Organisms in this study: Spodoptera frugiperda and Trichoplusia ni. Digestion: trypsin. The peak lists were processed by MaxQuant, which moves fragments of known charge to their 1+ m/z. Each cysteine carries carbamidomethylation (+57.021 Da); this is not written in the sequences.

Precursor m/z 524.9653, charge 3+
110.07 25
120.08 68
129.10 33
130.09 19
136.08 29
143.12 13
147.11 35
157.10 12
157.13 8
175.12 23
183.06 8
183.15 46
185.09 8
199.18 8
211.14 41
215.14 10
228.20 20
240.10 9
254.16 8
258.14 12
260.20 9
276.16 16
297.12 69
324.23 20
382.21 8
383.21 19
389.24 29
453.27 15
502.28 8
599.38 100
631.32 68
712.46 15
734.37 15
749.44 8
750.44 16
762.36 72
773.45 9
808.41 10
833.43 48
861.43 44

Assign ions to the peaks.
147.11 = y1 +K | 276.16 = y2 +E | 389.24 = y3 +L | 599.38 = y5 +PI | 712.46 = y6 +I | 254.16 = b2 +RP | 502.28 = b4 +TF | 631.32 = b5 +E | 762.36 = b6 +M | 861.43 = b7 +V | 129.10 = y1-H2O | 130.09 = y1-NH3 | 258.14 = y2-H2O | 734.37 = a6 | 833.43 = a7 | 183.15 = internal IP-CO | 211.14 = internal IP | 324.23 = internal IPI | 453.27 = internal PILE | 120.08 = imm F

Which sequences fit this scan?
RPTFEMVIPILEK 0.99

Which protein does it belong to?
Integrin-linked protein kinase (LOC118272713, A0A2H1V9X2, Spodoptera frugiperda), residues 443 to 455; it is shared, with other genes numbering 1.

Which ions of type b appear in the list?
b2, b4, b5, b6 and b7.

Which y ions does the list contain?
y1, y2, y3, y5 and y6.

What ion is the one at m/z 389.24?
At m/z 389.24: y3, corresponding to the last 3 residues (LEK), charge 1+.